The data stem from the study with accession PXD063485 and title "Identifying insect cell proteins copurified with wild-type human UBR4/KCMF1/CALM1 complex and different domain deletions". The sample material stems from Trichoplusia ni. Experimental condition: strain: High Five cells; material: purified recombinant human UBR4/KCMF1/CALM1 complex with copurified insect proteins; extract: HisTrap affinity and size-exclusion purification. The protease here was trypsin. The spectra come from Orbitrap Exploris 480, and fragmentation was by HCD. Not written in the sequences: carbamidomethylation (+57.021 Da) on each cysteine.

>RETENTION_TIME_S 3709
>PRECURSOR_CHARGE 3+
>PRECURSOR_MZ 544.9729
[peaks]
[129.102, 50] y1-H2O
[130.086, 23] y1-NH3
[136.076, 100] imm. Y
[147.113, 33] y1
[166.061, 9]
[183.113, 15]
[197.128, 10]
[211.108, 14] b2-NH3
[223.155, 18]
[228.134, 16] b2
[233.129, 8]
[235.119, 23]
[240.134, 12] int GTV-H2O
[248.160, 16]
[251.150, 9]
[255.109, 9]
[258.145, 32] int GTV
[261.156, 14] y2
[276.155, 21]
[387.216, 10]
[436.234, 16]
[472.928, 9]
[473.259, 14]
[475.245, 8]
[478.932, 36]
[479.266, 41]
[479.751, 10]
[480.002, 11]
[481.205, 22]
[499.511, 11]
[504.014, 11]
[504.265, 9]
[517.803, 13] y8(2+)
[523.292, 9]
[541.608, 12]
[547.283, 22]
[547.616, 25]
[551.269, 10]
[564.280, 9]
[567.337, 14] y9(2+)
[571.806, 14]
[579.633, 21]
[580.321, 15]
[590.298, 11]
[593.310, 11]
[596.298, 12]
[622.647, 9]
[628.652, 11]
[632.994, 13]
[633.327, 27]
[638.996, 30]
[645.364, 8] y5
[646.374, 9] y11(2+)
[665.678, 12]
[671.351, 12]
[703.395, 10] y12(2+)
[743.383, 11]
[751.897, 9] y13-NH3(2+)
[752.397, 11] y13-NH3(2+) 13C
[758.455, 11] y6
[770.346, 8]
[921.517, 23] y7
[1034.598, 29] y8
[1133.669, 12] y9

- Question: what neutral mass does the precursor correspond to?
  M = (m/z − 1.00728) × 3 = 1631.897 Da.

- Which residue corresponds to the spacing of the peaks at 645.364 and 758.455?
  Taking the difference yields 113.091, in agreement with leucine or isoleucine (L/I), residue mass 113.084.

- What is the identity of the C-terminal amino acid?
  K, that is, lysine.

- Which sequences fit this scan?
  {"LNNGTVLYLREVNK": "99%"}

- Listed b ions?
  b2.

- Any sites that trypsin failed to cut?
  1 skipped, after R10.

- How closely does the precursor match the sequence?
  With a calculated m/z of 544.9738, the error comes to -1.6 ppm.